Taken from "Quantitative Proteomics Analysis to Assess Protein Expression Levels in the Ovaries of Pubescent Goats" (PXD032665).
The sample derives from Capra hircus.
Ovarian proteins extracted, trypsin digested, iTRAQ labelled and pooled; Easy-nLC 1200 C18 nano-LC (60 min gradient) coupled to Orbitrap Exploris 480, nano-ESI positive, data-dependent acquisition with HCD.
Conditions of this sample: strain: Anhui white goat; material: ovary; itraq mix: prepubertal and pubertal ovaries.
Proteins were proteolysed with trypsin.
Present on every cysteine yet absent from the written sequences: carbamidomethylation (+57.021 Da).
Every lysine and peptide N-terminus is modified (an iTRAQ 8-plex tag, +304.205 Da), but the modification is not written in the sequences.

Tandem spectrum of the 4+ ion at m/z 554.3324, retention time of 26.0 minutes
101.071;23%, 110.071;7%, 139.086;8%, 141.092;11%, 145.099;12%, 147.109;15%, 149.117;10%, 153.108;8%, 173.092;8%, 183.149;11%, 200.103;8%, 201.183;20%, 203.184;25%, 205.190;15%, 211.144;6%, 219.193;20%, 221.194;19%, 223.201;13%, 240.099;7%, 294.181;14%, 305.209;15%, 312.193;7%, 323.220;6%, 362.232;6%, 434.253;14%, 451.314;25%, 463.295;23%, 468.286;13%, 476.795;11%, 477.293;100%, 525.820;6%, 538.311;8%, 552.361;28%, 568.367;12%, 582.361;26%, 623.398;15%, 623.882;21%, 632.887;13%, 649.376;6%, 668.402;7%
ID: ESKPLTAQQATK
Confidence in the match: 0.99
Alternative assignments: nothing close
Modified residues: only the fixed ones; Calculated monoisotopic mass: 2213.3148 Da; Precursor mass error: -6.4 ppm; Explained intensity: 54%; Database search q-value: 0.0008
Peak assignments:
| m/z | ion |
|---|---|
| 101.071 | imm Q |
| 173.092 | int. TA |
| 183.149 | int. PL-CO |
| 200.103 | int. AQ |
| 211.144 | int. PL |
| 305.209 | tag ion |
| 434.253 | b1+ |
| 451.314 | y1+ |
| 468.286 | b3-H2O++ |
| 477.293 | b3++ |
| 525.820 | b4++ |
| 552.361 | y2+ |
| 582.361 | b5++ |
| 623.398 | y3+ |
| 623.882 | b6-H2O++ |
| 632.887 | b6++ |
| 668.402 | b7++ |